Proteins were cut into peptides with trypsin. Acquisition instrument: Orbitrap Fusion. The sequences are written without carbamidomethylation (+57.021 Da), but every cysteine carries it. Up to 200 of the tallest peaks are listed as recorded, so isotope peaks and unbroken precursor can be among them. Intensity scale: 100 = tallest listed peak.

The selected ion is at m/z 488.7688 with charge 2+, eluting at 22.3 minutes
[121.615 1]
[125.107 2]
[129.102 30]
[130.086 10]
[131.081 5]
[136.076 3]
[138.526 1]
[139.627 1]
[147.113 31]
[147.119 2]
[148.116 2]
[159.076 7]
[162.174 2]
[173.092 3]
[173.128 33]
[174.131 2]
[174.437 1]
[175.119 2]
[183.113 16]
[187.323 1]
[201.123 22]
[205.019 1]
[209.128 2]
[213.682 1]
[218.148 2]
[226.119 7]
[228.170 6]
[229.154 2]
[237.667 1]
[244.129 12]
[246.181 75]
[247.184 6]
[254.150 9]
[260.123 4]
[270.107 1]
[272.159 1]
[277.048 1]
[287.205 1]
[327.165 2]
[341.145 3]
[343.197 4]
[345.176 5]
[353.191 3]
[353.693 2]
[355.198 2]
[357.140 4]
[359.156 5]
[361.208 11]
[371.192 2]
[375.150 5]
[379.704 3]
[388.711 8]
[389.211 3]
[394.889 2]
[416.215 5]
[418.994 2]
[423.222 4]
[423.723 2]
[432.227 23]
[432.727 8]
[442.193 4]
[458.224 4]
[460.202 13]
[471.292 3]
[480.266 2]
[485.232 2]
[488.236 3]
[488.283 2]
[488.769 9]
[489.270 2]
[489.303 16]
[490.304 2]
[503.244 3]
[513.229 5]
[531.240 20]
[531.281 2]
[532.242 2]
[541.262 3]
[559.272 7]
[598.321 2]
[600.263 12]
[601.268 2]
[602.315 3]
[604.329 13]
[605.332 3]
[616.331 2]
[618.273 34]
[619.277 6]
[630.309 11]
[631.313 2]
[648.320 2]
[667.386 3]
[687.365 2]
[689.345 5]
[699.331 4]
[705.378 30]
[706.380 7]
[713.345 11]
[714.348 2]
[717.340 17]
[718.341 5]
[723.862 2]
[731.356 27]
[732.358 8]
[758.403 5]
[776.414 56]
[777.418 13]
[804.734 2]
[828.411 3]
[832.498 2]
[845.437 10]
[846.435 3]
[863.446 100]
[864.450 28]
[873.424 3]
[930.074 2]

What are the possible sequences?
ISATDKDVK
Certainty: firm, 99%

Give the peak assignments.
147.113 [y1], 246.181 [y2], 361.208 [y3], 604.329 [y5], 705.378 [y6], 353.191 [y6^2], 776.414 [y7], 388.711 [y7^2], 863.446 [y8], 432.227 [y8^2], 201.123 [b2], 272.159 [b3], 616.331 [b6], 731.356 [b7], 129.102 [y1-H2O], 130.086 [y1-NH3], 228.170 [y2-H2O], 229.154 [y2-NH3], 343.197 [y3-H2O], 471.292 [y4-H2O], 687.365 [y6-H2O], 758.403 [y7-H2O], 379.704 [y7-H2O^2], 845.437 [y8-H2O], 423.222 [y8-H2O^2], 183.113 [b2-H2O], 254.150 [b3-H2O], 355.198 [b4-H2O], 598.321 [b6-H2O], 713.345 [b7-H2O], 173.128 [a2], 488.769 [p^2], 131.081 [int SA-CO], 159.076 [int SA], 173.092 [int AT], 244.129 [int DK], 260.123 [int SAT], 327.165 [int TDK-H2O], 345.176 [int TDK], 359.156 [int DKD], 375.150 [int SATD], 416.215 [int ATDK], 458.224 [int DKDV], 460.202 [int TDKD], 148.116 [y1 isotope], 174.131 [a2 isotope], 247.184 [y2 isotope], 353.693 [y6^2 isotope], 389.211 [y7^2 isotope], 423.723 [y8-H2O^2 isotope], 432.727 [y8^2 isotope], 489.270 [p^2 isotope], 605.332 [y5 isotope], 706.380 [y6 isotope], 714.348 [b7-H2O isotope], 732.358 [b7 isotope], 777.418 [y7 isotope], 846.435 [y8-H2O isotope], 864.450 [y8 isotope]

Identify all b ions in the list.
b2, b3, b6 and b7.

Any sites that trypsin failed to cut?
The count is 1, after K6.

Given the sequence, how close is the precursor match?
The m/z calculates to 488.7691, so the error is -0.6 ppm.